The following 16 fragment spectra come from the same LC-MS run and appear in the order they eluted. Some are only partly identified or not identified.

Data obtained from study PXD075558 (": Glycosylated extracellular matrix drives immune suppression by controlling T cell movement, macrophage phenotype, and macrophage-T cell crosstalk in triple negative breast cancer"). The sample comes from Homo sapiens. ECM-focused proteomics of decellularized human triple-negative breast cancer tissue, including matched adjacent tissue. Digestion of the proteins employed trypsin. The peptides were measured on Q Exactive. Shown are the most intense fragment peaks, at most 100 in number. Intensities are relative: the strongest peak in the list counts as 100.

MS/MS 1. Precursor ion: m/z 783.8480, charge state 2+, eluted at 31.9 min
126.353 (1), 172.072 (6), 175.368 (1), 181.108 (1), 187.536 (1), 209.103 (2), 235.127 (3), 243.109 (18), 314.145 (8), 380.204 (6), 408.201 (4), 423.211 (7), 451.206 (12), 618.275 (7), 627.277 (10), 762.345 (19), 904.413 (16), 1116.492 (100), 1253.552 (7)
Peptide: (+43.01)-GAAAHPDSEEQQQR 0.40
Peak assignments: 1116.492 [y9], 243.109 [b3], 904.413 [y7], 451.206 [b5], 627.277 [y10(2+)], 314.145 [b4], 423.211 [a5], 618.275 [y10-H2O(2+)], 1253.552 [y10], 172.072 [b2], 209.103 [AH internal], 181.108 [AH-CO internal]

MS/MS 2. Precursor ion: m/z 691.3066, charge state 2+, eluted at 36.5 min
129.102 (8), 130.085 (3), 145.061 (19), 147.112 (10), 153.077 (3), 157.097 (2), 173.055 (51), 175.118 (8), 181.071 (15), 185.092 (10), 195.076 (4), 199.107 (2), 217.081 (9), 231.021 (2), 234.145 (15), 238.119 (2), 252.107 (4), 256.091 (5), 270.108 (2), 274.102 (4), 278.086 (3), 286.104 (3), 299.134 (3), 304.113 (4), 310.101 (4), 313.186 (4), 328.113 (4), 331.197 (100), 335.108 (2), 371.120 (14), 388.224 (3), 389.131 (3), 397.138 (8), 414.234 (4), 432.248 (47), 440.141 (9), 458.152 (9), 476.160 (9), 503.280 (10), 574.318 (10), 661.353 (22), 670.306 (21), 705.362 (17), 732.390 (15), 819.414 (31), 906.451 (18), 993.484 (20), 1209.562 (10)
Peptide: (+43.01)-ETDSSSASAATPSK 0.90
Modified residues: carbamylation on the N-terminus; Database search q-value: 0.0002
Peak assignments: 331.197 [y3], 173.055 [b1], 432.248 [y4], 819.414 [y9], 661.353 [y7], 993.484 [y11], 145.061 [a1], 906.451 [y10], 732.390 [y8], 234.145 [y2], 371.120 [b3-H2O], 147.112 [y1], 1209.562 [y13], 503.280 [y5], 185.092 [PS internal], 574.318 [y6], 217.081 [TD internal], 476.160 [b4], 458.152 [b4-H2O], 129.102 [y1-H2O], 256.091 [b2-H2O], 304.113 [TDS internal], 414.234 [y4-H2O], 313.186 [y3-H2O], 274.102 [b2], 389.131 [b3], 130.085 [y1-NH3], 286.104 [TDS-H2O internal], 157.097 [PS-CO internal], 199.107 [TP internal]

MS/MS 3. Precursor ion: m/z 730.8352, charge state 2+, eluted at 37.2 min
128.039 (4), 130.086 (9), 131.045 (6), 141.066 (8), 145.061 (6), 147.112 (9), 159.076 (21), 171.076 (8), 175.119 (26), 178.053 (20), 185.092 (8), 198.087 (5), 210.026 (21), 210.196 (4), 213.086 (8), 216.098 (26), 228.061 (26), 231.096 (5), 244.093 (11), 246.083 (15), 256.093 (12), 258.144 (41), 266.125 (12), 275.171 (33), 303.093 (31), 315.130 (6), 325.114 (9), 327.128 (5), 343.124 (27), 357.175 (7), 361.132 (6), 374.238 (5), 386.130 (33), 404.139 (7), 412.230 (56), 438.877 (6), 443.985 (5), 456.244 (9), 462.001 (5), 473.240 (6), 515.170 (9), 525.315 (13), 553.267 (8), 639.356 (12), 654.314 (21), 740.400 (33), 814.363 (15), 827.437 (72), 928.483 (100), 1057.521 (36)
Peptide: (+43.01)-SDGTETSTNLHQK 0.90
Modified residues: carbamylation on the N-terminus; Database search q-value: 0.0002
Peak assignments: 928.483 [y8], 827.437 [y7], 412.230 [y3], 258.144 [y2-NH3], 1057.521 [y9], 275.171 [y2], 740.400 [y6], 386.130 [b4-H2O], 303.093 [b3], 216.098 [TN internal], 228.061 [b2-H2O], 159.076 [GT internal], 525.315 [y4], 266.125 [HQ internal], 639.356 [y5], 130.086 [y1-NH3], 147.112 [y1], 515.170 [b5-H2O], 213.086 [TE-H2O internal], 141.066 [GT-H2O internal], 404.139 [b4], 131.045 [b1], 231.096 [TE internal], 198.087 [TN-H2O internal]

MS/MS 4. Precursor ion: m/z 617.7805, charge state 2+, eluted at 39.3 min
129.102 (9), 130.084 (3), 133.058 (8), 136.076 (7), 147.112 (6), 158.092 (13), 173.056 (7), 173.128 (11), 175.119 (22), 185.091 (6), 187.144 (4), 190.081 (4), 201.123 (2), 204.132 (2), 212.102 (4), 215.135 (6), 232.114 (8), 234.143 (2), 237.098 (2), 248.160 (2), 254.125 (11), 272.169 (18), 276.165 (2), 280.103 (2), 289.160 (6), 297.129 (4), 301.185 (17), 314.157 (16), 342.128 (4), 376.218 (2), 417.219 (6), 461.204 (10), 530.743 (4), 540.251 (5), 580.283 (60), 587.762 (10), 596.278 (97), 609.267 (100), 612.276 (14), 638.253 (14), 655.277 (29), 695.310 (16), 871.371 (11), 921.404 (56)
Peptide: (+43.01)-NRPEDYQGGR 0.85
Modified residues: carbamylation on the N-terminus; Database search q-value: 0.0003
Peak assignments: 609.267 [parent-NH3(2+)], 580.283 [y5], 921.404 [y8], 655.277 [b5], 175.119 [y1], 314.157 [b2], 695.310 [y6], 638.253 [b5-NH3], 158.092 [y1-NH3], 461.204 [y8(2+)], 136.076 [imm Y], 289.160 [y3], 417.219 [y4], 540.251 [b4], 297.129 [b2-NH3], 530.743 [y9-NH3(2+)], 342.128 [PED internal]

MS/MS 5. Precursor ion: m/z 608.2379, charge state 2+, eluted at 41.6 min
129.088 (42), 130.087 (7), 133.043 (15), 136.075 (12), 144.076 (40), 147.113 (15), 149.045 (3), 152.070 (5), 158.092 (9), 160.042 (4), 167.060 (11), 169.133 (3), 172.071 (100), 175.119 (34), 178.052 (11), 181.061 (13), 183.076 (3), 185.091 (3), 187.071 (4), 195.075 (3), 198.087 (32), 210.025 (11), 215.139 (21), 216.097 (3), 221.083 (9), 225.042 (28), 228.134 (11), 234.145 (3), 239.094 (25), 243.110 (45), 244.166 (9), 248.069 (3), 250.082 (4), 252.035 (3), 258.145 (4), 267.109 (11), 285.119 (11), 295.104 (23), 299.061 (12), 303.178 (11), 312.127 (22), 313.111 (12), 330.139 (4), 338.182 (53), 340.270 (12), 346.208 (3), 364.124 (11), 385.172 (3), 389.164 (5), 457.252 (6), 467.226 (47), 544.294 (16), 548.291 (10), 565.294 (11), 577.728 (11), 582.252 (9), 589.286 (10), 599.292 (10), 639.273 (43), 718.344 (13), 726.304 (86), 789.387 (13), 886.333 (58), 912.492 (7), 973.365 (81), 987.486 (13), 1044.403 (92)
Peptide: (+43.01)-QASC(+57.02)SGDEYR 0.90
Modified residues: carbamylation on the N-terminus and carbamidomethylation on C4; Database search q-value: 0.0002
Peak assignments: 172.071 [b1], 1044.403 [y9], 726.304 [y6], 973.365 [y8], 886.333 [y7], 338.182 [y2], 467.226 [y3], 243.110 [b2], 639.273 [y5], 144.076 [a1], 175.119 [y1], 312.127 [b3-H2O], 133.043 [imm C(cam)], 136.075 [imm Y], 313.111 [b3-NH3], 582.252 [y4], 158.092 [y1-NH3], 330.139 [b3], 248.069 [SC(+57.02) internal]

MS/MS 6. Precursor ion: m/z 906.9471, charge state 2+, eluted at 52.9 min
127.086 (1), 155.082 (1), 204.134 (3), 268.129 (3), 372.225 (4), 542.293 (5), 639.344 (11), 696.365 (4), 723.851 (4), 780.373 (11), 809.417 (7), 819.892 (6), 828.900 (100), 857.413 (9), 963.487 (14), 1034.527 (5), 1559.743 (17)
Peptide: VGPP(+15.99)GPSGNAGPP(+15.99)GPP(+15.99)GPAGK 0.70
Peak assignments: 828.900 [y19(2+)], 1559.743 [y18], 963.487 [y11], 639.344 [y7], 780.373 [y18(2+)], 857.413 [y20(2+)], 809.417 [y9], 819.892 [y19-H2O(2+)], 1034.527 [y12], 542.293 [y6], 696.365 [y8], 372.225 [y4], 723.851 [y17(2+)], 204.134 [y2], 268.129 [GPP(+15.99) internal], 127.086 [GP-CO internal], 155.082 [GP internal]

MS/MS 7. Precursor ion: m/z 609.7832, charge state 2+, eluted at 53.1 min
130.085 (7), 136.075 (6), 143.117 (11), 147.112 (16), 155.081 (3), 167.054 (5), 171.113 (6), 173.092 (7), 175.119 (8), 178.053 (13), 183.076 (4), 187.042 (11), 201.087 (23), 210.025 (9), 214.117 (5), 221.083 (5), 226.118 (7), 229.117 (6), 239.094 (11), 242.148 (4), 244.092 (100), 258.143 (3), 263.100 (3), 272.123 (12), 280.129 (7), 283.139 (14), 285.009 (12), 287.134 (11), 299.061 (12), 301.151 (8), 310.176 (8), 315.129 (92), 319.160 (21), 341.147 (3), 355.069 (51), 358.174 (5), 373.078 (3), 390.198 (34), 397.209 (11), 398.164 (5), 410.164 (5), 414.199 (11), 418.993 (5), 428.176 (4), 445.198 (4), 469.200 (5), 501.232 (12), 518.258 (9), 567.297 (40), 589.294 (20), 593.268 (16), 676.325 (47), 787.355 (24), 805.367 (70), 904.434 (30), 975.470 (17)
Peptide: (+43.01)-AEAVESAQAGDK 0.85
Modified residues: carbamylation on the N-terminus; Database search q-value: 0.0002
Peak assignments: 244.092 [b2], 315.129 [b3], 805.367 [y8], 676.325 [y7], 390.198 [y4], 904.434 [y9], 787.355 [y8-H2O], 201.087 [EA internal], 319.160 [y3], 589.294 [y6], 975.470 [y10], 147.112 [y1], 501.232 [y5-NH3], 287.134 [a3], 143.117 [AV-CO internal], 414.199 [b4], 518.258 [y5], 301.151 [y3-H2O], 130.085 [y1-NH3], 173.092 [EA-CO internal], 171.113 [AV internal], 229.117 [VE internal], 358.174 [SAQA internal], 183.076 [EA-H2O internal]

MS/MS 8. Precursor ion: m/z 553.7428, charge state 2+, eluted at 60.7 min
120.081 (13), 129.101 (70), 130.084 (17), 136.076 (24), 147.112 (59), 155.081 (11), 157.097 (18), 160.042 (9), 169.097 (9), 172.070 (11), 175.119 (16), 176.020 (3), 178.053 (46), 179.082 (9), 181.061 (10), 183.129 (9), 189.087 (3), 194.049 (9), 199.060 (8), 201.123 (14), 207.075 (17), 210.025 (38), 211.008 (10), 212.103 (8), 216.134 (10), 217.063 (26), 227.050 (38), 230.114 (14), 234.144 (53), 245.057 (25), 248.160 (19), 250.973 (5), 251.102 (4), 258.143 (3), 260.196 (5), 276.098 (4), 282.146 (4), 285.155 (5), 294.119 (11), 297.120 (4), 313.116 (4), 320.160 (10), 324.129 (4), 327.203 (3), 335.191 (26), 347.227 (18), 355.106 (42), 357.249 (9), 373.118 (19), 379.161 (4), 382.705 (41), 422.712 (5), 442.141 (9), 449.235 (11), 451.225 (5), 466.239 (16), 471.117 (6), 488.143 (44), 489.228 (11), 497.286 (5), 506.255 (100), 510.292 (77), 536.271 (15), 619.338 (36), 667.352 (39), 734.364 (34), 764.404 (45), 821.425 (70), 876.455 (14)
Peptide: C(+39.99)TQDLGNSTK 0.75
Peak assignments: 506.255 [y5], 129.101 [y1-H2O], 147.112 [y1], 488.143 [b4], 355.106 [b3-H2O], 227.050 [b2-H2O], 619.338 [y6], 734.364 [y7], 217.063 [a2], 335.191 [y3], 245.057 [b2], 373.118 [b3], 248.160 [y2], 130.084 [y1-NH3], 489.228 [y5-NH3], 449.235 [y4], 471.117 [b4-NH3], 422.712 [y8-H2O(2+)], 285.155 [LGN internal]

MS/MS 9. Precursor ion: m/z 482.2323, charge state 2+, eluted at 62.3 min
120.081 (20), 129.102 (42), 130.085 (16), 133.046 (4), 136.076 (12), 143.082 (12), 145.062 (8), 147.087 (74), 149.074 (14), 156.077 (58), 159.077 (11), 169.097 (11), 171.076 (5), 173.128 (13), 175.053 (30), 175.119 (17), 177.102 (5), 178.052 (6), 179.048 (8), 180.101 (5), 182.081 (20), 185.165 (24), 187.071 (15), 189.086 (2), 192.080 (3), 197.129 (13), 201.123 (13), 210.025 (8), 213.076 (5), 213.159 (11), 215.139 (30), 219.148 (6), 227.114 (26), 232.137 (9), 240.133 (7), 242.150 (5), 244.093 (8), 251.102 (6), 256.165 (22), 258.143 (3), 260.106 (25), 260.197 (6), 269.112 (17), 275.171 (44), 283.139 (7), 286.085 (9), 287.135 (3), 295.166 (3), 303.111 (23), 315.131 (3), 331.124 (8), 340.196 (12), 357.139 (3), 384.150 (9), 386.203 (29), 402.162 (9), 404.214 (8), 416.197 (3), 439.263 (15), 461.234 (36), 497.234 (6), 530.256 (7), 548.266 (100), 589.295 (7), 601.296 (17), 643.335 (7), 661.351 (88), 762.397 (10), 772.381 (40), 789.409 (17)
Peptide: (+43.01)-MQLSGEGAK 0.90
Modified residues: carbamylation on the N-terminus; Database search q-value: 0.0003
Peak assignments: 548.266 [y6], 661.351 [y7], 275.171 [y3], 129.102 [y1-H2O], 772.381 [y8-NH3], 461.234 [y5], 175.053 [b1], 386.203 [y4-H2O], 303.111 [b2], 789.409 [y8], 130.085 [y1-NH3], 187.071 [GE internal], 201.123 [y2-NH3], 159.077 [GE-CO internal], 286.085 [b2-NH3], 331.124 [SGEG internal], 244.093 [GEG internal], 404.214 [y4], 145.062 [SG internal], 643.335 [y7-H2O], 530.256 [y6-H2O], 242.150 [QL internal], 416.197 [b3], 315.131 [GEGA internal], 258.143 [y3-NH3]

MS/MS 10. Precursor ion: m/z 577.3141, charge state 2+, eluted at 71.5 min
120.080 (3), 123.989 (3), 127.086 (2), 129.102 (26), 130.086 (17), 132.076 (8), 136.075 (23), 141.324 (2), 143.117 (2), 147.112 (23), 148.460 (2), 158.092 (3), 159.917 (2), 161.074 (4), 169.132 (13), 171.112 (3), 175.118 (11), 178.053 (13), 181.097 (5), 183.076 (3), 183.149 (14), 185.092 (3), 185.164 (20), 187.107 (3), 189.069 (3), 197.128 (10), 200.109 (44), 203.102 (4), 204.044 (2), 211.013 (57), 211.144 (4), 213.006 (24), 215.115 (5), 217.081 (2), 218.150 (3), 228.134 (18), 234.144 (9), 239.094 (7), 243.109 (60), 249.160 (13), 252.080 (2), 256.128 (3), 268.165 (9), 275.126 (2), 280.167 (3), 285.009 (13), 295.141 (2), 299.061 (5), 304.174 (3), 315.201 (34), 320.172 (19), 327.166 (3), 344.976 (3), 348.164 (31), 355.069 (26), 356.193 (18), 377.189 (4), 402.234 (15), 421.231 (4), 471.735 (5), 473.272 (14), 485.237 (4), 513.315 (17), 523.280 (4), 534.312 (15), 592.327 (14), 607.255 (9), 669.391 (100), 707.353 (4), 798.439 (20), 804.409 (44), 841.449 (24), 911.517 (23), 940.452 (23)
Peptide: (+43.01)-AQLEPVASPAK 0.90
Modified residues: carbamylation on the N-terminus; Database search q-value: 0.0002
Peak assignments: 669.391 [y7], 243.109 [b2], 315.201 [y3], 129.102 [y1-H2O], 911.517 [y9], 147.112 [y1], 798.439 [y8], 228.134 [y5-H2O(2+)], 356.193 [b3], 130.086 [y1-NH3], 402.234 [y4], 473.272 [y5], 268.165 [PVA internal], 215.115 [a2], 485.237 [b4], 327.166 [ASPA internal], 256.128 [ASP internal], 218.150 [y2]

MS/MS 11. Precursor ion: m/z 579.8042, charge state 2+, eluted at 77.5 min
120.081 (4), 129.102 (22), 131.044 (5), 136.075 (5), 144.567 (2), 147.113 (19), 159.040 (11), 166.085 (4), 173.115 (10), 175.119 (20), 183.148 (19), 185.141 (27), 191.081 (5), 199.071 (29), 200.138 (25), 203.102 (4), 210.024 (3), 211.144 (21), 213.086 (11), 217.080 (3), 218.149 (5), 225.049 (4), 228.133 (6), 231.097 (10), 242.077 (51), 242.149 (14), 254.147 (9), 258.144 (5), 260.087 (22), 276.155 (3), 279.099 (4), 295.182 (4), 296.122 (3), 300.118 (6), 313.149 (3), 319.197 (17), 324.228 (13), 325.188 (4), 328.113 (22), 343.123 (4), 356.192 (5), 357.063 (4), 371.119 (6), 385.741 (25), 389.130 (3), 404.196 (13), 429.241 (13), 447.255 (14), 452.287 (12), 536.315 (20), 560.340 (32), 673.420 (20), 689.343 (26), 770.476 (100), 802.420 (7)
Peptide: (+43.01)-DTEPLIQTAK 0.90
Modified residues: carbamylation on the N-terminus; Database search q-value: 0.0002
Peak assignments: 770.476 [y7], 242.077 [b2-H2O], 560.340 [y5], 200.138 [y2-H2O], 385.741 [y7(2+)], 260.087 [b2], 129.102 [y1-H2O], 211.144 [PL internal], 673.420 [y6], 183.148 [PL-CO internal], 147.113 [y1], 319.197 [y3], 447.255 [y4], 242.149 [IQ internal], 429.241 [y4-H2O], 324.228 [PLI internal], 452.287 [PLIQ internal], 213.086 [TE-H2O internal], 159.040 [b1], 231.097 [TE internal], 371.119 [b3-H2O], 218.149 [y2], 131.044 [a1], 203.102 [TE-CO internal], 389.130 [b3]

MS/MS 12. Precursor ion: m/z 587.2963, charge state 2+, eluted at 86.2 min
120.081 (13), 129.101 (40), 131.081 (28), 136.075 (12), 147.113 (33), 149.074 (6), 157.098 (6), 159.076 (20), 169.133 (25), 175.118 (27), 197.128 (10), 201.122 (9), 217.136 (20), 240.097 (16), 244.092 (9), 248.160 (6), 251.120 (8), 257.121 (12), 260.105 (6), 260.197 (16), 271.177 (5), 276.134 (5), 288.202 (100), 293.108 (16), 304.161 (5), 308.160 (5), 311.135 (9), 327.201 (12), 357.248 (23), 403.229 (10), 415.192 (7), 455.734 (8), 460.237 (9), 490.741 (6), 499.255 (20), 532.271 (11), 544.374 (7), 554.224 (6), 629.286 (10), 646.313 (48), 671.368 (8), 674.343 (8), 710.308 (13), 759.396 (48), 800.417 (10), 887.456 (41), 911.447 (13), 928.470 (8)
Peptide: SAQQLNEDLR 0.99
Modified residues: none; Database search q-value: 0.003
Peak assignments: 288.202 [y2], 759.396 [y6], 646.313 [y5], 887.456 [y7], 131.081 [a2], 175.118 [y1], 159.076 [b2], 499.255 [y8-H2O(2+)], 257.121 [QQ internal], 532.271 [y4], 629.286 [y5-NH3], 403.229 [y3], 244.092 [NE internal], 415.192 [b4], 271.177 [y2-NH3]

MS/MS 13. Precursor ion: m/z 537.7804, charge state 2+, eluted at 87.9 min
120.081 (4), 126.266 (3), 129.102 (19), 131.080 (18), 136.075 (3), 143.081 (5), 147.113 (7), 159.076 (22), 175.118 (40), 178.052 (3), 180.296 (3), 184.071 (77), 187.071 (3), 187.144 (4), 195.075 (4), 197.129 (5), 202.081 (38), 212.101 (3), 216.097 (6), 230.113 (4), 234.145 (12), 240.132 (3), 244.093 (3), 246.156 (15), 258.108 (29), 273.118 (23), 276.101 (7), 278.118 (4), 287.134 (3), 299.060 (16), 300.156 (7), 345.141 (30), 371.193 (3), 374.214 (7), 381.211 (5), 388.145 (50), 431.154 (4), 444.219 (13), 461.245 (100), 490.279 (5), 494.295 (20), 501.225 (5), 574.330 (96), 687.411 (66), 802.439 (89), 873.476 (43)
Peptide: (+43.01)-SAADLISQAR 0.90
Modified residues: carbamylation on the N-terminus; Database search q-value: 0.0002
Peak assignments: 461.245 [y4], 574.330 [y5], 802.439 [y7], 184.071 [b2-H2O], 687.411 [y6], 388.145 [b4], 873.476 [y8], 175.118 [y1], 202.081 [b2], 258.108 [AAD internal], 273.118 [b3], 159.076 [AD-CO internal], 246.156 [y2], 444.219 [y4-NH3], 374.214 [y3], 300.156 [ADL internal], 216.097 [SQ internal], 143.081 [AA internal], 501.225 [b5], 187.071 [AD internal], 287.134 [SQA internal], 371.193 [AADL internal]

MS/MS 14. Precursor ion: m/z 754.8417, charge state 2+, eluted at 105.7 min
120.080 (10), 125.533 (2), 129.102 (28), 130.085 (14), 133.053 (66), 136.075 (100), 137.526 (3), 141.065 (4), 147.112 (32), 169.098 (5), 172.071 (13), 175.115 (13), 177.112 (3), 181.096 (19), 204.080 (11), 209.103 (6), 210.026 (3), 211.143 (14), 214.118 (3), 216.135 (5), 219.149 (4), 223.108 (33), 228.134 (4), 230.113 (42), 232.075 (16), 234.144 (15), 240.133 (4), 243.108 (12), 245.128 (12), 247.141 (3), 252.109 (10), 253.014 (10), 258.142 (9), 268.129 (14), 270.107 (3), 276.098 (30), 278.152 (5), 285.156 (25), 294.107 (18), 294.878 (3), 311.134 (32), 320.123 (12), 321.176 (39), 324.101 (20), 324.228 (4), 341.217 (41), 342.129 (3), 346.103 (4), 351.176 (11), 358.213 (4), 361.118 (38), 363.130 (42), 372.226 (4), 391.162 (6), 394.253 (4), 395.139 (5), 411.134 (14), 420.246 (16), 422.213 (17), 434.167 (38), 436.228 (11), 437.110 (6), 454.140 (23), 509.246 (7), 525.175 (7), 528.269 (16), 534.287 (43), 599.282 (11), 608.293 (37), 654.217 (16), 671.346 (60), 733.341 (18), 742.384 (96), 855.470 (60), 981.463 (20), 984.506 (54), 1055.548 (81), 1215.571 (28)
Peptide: (+43.01)-SYC(+57.02)AEIAHNVSSK 0.85
Modified residues: carbamylation on the N-terminus and carbamidomethylation on C3; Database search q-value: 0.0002
Peak assignments: 136.075 [imm Y], 742.384 [y7], 1055.548 [y10], 671.346 [y6], 855.470 [y8], 984.506 [y9], 534.287 [y5], 321.176 [y3], 361.118 [C(+57.02)AE internal], 608.293 [y11(2+)], 147.112 [y1], 276.098 [b2-H2O], 129.102 [y1-H2O], 1215.571 [y11], 454.140 [b3], 324.101 [YC(+57.02) internal], 294.107 [b2], 422.213 [AHNV internal], 654.217 [b5], 232.075 [C(+57.02)A internal], 420.246 [y4], 234.144 [y2], 130.085 [y1-NH3], 436.228 [IAHN internal], 599.282 [y11-H2O(2+)], 351.176 [HNV internal], 204.080 [C(+57.02)A-CO internal], 252.109 [HN internal], 525.175 [b4], 209.103 [AH internal], 216.135 [y2-H2O], 395.139 [YC(+57.02)A internal], 214.118 [NV internal]

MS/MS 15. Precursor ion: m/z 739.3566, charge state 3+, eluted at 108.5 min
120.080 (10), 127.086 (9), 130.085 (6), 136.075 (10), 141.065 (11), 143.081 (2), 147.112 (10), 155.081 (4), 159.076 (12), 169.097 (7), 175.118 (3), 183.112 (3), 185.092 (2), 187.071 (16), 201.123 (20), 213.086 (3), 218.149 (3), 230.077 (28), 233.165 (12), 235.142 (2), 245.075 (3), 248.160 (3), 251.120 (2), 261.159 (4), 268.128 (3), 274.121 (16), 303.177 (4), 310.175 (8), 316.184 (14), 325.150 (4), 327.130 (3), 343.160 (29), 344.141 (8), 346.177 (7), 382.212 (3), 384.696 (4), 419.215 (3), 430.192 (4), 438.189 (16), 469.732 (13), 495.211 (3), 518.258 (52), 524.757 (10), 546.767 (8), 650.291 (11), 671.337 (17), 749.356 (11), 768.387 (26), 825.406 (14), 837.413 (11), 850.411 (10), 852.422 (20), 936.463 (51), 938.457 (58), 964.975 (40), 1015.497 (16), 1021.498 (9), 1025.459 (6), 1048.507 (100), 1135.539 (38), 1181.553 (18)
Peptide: GETGPAGRP(+15.99)GEVGPP(+15.99)GPP(+15.99)GPAGEK 0.65 / GETGPAGRP(+15.99)GEVGPP(+15.99)GPPGP(+15.99)AGEK 0.10
Peak assignments (best match): 938.457 [y10], 518.258 [y11(2+)], 936.463 [y20(2+)], 964.975 [y21(2+)], 343.160 [GEVG internal], 768.387 [y8], 852.422 [y18(2+)], 1181.553 [b13], 671.337 [y7], 187.071 [b2], 1015.497 [y22(2+)], 825.406 [y9], 469.732 [y10(2+)], 159.076 [a2], 147.112 [y1], 127.086 [GP-CO internal], 546.767 [y12(2+)], 169.097 [PA internal], 1025.459 [b11], 130.085 [y1-NH3], 384.696 [y8(2+)], 325.150 [GPP(+15.99)G internal], 155.081 [GP internal], 268.128 [GPP(+15.99) internal], 327.130 [b4-H2O]

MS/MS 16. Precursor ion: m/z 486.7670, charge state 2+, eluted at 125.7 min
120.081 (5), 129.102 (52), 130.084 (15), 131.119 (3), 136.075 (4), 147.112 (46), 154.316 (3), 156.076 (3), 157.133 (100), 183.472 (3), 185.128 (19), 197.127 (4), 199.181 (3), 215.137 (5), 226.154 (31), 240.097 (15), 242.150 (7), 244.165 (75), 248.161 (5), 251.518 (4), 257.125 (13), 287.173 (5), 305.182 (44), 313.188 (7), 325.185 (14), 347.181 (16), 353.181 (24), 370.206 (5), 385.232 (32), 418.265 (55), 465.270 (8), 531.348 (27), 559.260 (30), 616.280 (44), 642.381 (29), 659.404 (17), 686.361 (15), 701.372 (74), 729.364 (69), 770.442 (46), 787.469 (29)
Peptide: (+43.01)-FRPDGLPK 0.75
Peak assignments: 244.165 [y2], 701.372 [a6], 729.364 [b6], 129.102 [y1-H2O], 147.112 [y1], 616.280 [b5], 226.154 [y2-H2O], 559.260 [b4], 347.181 [b2], 130.084 [y1-NH3], 120.081 [imm F]